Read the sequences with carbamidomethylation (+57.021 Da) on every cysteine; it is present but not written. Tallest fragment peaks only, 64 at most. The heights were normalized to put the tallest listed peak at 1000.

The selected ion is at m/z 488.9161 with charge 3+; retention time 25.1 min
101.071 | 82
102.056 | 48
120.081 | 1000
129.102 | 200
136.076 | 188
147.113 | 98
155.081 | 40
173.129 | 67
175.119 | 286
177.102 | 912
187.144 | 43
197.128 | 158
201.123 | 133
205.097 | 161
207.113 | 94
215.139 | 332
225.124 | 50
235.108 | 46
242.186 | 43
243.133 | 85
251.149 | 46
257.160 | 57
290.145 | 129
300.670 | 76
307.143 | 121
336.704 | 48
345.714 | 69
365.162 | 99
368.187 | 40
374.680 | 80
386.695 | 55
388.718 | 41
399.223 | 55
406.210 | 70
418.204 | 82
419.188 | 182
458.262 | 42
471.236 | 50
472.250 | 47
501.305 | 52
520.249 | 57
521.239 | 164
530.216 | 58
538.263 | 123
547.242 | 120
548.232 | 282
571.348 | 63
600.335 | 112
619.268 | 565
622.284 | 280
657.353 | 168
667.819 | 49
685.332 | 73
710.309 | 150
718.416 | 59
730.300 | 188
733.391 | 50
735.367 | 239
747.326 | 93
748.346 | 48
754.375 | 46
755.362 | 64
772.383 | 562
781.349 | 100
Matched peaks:
m/z 175.119: y1 +R
m/z 290.145: y2 +D
m/z 419.188: y3 +E
m/z 548.232: y4 +E
m/z 619.268: y5 +A
m/z 747.326: y6 +Q
m/z 242.186: b2 +IK
m/z 571.348: b5 +ELS
m/z 718.416: b6 +F
m/z 530.216: y4-H2O
m/z 730.300: y6-NH3
m/z 365.162: y6-H2O++
m/z 667.819: y11-NH3++
m/z 458.262: int KELS
m/z 101.071: Q immonium
m/z 102.056: E immonium
m/z 120.081: F immonium
Interpretation: IKELSFQAEEDR (confidence 0.99)
Chemical formula: C63H101N17O23; Monoisotopic mass: 1463.7256 Da; Error: +0.6 ppm; Matched intensity: 35%; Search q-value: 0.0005; Observed mass: 1463.726 Da

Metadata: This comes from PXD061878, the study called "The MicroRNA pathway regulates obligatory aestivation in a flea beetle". The sample was sourced from Psylliodes chrysocephalus. Experimental condition: material: whole body, adult females (pool of 4). Enzyme used for proteolysis: trypsin. Which instrument and fragmentation? Q Exactive and HCD.